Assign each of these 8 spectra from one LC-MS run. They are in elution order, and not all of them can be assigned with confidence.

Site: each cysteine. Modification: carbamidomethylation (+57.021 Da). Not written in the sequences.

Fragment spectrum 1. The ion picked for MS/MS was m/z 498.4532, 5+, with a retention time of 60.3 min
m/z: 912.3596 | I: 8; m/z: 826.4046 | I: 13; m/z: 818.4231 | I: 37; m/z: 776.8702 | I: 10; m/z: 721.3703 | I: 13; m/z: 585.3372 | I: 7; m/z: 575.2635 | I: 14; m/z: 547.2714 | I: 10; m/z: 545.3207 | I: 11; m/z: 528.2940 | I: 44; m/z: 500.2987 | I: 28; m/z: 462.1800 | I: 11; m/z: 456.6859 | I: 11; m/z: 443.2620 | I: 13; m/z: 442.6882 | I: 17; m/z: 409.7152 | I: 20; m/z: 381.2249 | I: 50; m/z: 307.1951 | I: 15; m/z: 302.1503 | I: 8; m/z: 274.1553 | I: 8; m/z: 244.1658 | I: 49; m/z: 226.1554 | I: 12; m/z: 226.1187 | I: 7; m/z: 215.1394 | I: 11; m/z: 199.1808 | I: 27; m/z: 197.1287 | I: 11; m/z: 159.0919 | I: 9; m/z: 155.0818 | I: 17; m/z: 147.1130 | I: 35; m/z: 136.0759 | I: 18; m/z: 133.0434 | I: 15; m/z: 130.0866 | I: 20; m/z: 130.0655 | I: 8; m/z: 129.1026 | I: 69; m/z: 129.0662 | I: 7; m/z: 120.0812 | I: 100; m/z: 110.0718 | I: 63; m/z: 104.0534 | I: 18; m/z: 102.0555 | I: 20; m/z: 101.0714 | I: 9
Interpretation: EIRFIGNECKGEHVPGFCLPK selected as M+1 [60%]
Fragment matches: a1 = 102.0555 | imm(H) = 110.0718 | imm(F) = 120.0812 | y1-18 = 129.1026 | y1-17 = 130.0866 | imm(C(cam)) = 133.0434 | y1 = 147.1130 | PG internal = 155.0818 | VP internal = 197.1287 | a2 = 215.1394 | y2-18 = 226.1554 | y2 = 244.1658 | PGF internal = 302.1503 | b3-18 = 381.2249 | y7^2 = 409.7152 | PGFC internal = 462.1800 | b4-18 = 528.2940 | PGFCL internal = 575.2635 | y6 = 721.3703 | b13-18^2 = 776.8702 | y7 = 818.4231 | b14-18^2 = 826.4046

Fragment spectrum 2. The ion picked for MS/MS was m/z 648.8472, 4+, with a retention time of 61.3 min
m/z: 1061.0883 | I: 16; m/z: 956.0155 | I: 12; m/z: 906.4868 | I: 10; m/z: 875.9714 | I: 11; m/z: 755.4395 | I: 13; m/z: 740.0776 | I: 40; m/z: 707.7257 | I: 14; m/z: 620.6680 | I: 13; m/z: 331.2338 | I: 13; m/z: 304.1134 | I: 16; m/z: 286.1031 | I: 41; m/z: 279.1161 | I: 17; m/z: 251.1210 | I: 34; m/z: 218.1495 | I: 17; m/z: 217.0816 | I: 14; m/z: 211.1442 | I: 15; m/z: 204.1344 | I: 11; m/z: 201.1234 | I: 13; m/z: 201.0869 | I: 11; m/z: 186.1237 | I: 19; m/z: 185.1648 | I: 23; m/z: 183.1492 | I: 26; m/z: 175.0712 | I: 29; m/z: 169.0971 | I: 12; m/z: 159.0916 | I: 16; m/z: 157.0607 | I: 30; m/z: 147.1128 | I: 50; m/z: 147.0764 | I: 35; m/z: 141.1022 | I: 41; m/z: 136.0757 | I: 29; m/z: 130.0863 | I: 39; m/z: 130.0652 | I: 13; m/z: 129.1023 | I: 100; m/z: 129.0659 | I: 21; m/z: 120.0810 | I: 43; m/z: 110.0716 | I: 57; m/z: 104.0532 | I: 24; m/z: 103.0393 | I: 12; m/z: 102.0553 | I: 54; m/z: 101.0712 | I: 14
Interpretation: LSVTDDKDM(ox)VLALRNSLIESDLK selected as M+1 [35%] or VRYLEEERPFAIEQVTGMLLAK [15%]
The evidence is split between these peptides.
Fragment matches, taking the likeliest candidate: imm(E) = 102.0553 | imm(M) = 104.0532 | y1-18 = 129.1023 | y1-17 = 130.0863 | y1 = 147.1128 | b2 = 201.1234

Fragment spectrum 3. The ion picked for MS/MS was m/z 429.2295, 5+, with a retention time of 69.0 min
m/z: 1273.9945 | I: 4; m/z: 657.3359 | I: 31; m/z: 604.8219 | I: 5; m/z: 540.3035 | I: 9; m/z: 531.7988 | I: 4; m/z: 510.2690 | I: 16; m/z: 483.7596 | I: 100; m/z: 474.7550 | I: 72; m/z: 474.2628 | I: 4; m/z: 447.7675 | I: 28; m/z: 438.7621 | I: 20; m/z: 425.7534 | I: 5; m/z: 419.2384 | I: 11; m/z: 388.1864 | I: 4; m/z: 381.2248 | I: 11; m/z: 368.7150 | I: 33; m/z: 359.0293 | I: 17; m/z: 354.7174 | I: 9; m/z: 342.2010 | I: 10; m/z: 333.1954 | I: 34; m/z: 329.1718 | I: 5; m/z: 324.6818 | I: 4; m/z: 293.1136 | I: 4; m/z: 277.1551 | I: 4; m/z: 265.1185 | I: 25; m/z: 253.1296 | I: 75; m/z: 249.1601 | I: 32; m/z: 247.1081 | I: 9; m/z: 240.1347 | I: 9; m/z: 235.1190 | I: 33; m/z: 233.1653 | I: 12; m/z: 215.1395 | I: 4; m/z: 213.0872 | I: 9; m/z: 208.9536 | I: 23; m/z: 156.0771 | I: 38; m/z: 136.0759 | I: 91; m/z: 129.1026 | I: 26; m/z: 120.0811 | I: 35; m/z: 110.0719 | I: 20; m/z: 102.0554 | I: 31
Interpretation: EQRLRAPDLEYLFEKPH selected as M+1 [99%]
Fragment matches: a1 = 102.0554 | imm(H) = 110.0719 | imm(F) = 120.0811 | imm(Y) = 136.0759 | y1 = 156.0771 | PD internal = 213.0872 | y2-18 = 235.1190 | YL-28 internal = 249.1601 | y2 = 253.1296 | EY-28 internal = 265.1185 | YL internal = 277.1551 | EY internal = 293.1136 | y5^2 = 329.1718 | b5-18^2 = 333.1954 | b5^2 = 342.2010 | b6-18^2 = 368.7150 | y3 = 381.2248 | b8-18^2 = 474.7550 | b8^2 = 483.7596 | y4 = 510.2690 | b9^2 = 540.3035 | b10^2 = 604.8219 | y5 = 657.3359

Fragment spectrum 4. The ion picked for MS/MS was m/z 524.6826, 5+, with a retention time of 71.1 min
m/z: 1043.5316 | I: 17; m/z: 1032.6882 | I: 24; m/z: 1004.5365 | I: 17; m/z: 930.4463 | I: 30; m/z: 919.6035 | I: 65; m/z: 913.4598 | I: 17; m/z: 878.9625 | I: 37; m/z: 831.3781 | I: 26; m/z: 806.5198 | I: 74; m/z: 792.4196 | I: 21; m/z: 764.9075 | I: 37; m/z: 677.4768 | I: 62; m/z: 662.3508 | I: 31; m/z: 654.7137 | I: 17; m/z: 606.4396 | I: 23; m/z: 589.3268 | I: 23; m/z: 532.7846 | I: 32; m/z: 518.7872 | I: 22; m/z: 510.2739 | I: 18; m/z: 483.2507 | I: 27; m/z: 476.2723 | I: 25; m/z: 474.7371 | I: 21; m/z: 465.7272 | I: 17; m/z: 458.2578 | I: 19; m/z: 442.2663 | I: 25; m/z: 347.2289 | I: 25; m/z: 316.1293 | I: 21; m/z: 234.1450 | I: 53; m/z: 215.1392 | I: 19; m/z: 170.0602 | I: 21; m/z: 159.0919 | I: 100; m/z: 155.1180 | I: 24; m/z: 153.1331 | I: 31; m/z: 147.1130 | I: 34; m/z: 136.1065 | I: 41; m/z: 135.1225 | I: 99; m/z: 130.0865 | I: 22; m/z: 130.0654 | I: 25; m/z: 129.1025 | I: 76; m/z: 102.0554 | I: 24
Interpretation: VMARFVKGDARPAEIDSLWEISK selected as M+1 [90%]
Fragment matches: imm(E) = 102.0554 | y1-18 = 129.1025 | y1-17 = 130.0865 | y1 = 147.1130 | imm(W) = 159.0919 | y2 = 234.1450 | y3 = 347.2289 | b4 = 458.2578 | y4 = 476.2723 | b14^3 = 510.2739 | y5 = 662.3508 | b14^2 = 764.9075 | b16^2 = 878.9625 | b9 = 1004.5365

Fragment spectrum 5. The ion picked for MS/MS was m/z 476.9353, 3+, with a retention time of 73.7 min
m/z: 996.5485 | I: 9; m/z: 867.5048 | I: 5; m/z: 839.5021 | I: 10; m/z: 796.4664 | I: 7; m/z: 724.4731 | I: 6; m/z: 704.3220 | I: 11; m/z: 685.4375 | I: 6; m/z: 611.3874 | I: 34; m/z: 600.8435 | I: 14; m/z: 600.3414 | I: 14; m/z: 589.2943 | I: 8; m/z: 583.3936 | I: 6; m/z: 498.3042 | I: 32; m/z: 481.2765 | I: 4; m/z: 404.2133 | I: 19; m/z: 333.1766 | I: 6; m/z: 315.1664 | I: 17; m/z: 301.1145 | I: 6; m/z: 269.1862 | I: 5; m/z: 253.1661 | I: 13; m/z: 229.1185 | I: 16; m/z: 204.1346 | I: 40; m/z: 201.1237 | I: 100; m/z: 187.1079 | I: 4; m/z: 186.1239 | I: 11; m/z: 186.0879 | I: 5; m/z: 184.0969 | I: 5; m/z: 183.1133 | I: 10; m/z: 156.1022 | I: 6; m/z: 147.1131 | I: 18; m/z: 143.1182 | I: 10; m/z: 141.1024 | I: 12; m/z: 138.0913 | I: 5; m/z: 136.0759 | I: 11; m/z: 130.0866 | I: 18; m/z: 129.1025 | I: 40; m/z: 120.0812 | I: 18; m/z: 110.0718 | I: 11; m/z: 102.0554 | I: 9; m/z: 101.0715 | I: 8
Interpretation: DLLRLLDGQAEGK selected as M+1 [99%]
Fragment matches: imm(Q) = 101.0715 | imm(E) = 102.0554 | y1-18 = 129.1025 | y1-17 = 130.0866 | y1 = 147.1131 | GQ internal = 186.0879 | y2-18 = 186.1239 | y2-17 = 187.1079 | a2 = 201.1237 | y2 = 204.1346 | b2 = 229.1185 | DGQ internal = 301.1145 | y3-18 = 315.1664 | y3 = 333.1766 | y4 = 404.2133 | b4-17 = 481.2765 | b4 = 498.3042 | a5 = 583.3936 | y6 = 589.2943 | y11^2 = 600.3414 | y11^2 isotope = 600.8435 | b5 = 611.3874 | y7 = 704.3220 | b6 = 724.4731 | b7 = 839.5021

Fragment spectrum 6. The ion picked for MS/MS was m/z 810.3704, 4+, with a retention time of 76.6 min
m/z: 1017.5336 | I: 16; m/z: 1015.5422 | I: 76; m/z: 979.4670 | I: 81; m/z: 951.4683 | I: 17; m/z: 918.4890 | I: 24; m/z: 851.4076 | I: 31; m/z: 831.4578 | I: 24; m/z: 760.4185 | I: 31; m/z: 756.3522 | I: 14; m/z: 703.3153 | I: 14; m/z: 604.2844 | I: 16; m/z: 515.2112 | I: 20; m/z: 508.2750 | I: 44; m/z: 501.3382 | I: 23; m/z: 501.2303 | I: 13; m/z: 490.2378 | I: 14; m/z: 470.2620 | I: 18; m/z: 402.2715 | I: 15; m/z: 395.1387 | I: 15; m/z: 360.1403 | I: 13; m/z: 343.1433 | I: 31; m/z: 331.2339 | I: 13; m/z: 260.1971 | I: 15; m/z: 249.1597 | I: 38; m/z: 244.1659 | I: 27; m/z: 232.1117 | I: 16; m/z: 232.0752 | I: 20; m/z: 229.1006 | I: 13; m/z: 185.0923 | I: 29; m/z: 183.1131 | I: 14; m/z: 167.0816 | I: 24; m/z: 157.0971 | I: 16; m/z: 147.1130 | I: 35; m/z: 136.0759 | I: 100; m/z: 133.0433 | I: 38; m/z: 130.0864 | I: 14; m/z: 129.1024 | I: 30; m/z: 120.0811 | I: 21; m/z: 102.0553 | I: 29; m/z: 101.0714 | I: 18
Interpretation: YLGRMTEQPMMCAYCVTEPSAGSDVAAIK selected as M+2 [90%]
Fragment matches: imm(Q) = 101.0714 | imm(E) = 102.0553 | y1-18 = 129.1024 | y1-17 = 130.0864 | imm(C(cam)) = 133.0433 | imm(Y) = 136.0759 | y1 = 147.1130 | PS-28 internal = 157.0971 | PS-18 internal = 167.0816 | PS internal = 185.0923 | PM internal = 229.1006 | CA internal = 232.0752 | a2 = 249.1597 | y2 = 260.1971 | y3 = 331.2339 | PMM internal = 360.1403 | CAY internal = 395.1387 | y4 = 402.2715 | b8^2 = 490.2378 | y5 = 501.3382 | y11^2 = 508.2750 | PSAGSD internal = 515.2112 | b10^2 = 604.2844 | y8 = 760.4185 | y9 = 831.4578 | b7 = 851.4076 | y10 = 918.4890 | a8 = 951.4683 | b8 = 979.4670 | y11 = 1015.5422

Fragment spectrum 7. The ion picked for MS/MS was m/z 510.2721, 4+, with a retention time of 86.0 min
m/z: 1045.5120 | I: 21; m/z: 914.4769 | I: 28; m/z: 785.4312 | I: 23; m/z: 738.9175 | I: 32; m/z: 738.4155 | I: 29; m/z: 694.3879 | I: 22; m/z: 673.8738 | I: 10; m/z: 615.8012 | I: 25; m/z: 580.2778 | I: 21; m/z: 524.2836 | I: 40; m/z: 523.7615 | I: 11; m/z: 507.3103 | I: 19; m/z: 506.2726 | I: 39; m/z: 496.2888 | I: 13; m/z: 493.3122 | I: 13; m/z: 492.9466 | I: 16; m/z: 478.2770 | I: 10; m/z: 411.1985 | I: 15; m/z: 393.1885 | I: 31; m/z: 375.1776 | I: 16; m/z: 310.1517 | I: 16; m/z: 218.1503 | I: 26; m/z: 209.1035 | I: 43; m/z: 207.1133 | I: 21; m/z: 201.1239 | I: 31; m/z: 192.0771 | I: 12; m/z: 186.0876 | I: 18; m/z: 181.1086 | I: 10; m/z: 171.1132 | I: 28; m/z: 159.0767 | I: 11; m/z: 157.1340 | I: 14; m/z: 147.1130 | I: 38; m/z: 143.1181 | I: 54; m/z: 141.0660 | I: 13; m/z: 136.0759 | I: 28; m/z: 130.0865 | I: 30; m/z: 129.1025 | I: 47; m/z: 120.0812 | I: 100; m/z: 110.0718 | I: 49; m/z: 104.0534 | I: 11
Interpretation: AHTTLLGLANMETRYFAK selected as M+1 [99%]
Fragment matches: imm(M) = 104.0534 | imm(H) = 110.0718 | imm(F) = 120.0812 | y1-18 = 129.1025 | y1-17 = 130.0865 | imm(Y) = 136.0759 | LG-28 internal = 143.1181 | y1 = 147.1130 | LG internal = 171.1132 | a2 = 181.1086 | AN internal = 186.0876 | y2-17 = 201.1239 | b2 = 209.1035 | y2 = 218.1503 | b3 = 310.1517 | b4-18 = 393.1885 | b4 = 411.1985 | a5 = 496.2888 | b5-18 = 506.2726 | b5 = 524.2836 | y9^2 = 580.2778 | y10^2 = 615.8012 | b7 = 694.3879 | y6 = 785.4312 | y7 = 914.4769 | y8 = 1045.5120

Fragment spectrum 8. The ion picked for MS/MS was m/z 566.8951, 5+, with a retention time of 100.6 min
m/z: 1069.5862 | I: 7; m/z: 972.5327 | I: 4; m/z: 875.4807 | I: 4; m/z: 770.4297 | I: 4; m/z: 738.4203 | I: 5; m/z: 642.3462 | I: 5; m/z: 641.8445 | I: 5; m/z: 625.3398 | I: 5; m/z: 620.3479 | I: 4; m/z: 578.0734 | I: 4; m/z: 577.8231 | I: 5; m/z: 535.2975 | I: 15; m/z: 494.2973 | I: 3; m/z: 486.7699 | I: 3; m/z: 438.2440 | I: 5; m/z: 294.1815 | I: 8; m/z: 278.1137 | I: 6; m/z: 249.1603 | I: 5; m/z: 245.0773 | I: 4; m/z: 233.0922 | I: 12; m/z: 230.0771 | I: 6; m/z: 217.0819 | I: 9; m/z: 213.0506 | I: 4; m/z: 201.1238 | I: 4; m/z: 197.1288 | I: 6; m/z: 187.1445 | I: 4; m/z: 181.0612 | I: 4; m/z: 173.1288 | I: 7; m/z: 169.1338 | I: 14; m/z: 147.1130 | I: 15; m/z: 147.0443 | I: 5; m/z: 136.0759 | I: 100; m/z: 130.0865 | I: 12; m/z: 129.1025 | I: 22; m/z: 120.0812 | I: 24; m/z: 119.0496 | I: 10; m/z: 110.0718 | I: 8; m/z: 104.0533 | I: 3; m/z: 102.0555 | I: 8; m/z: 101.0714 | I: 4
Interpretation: YNDEPVQIRVTMGKEPPHLMSIFK selected as M+1 [90%]
Fragment matches: imm(Q) = 101.0714 | imm(E) = 102.0555 | imm(M) = 104.0533 | imm(H) = 110.0718 | imm(F) = 120.0812 | y1-18 = 129.1025 | y1-17 = 130.0865 | imm(Y) = 136.0759 | y1 = 147.1130 | PV-28 internal = 169.1338 | VT-28 internal = 173.1288 | PV internal = 197.1288 | VT internal = 201.1238 | DE-28 internal = 217.0819 | ND internal = 230.0771 | DE internal = 245.0773 | b2 = 278.1137 | y2 = 294.1815 | y7^2 = 438.2440 | y8^2 = 486.7699 | y4 = 494.2973 | y9^2 = 535.2975 | y5 = 625.3398 | y6 = 738.4203 | y7 = 875.4807 | y8 = 972.5327 | y9 = 1069.5862

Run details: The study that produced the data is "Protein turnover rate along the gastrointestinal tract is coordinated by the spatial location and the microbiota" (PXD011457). The sample comes from Mus musculus. Epithelial cells were lysed in boiling SDS buffer, digested with LysC by FASP and fractionated by SAX into pH fractions. Mucus samples were prepared by FASP with guanidinium chloride. Analysis was by nanoLC-MS/MS on a Q Exactive. Recorded for this sample: fraction: SAX fraction pH 3. Fragmentation was carried out by HCD.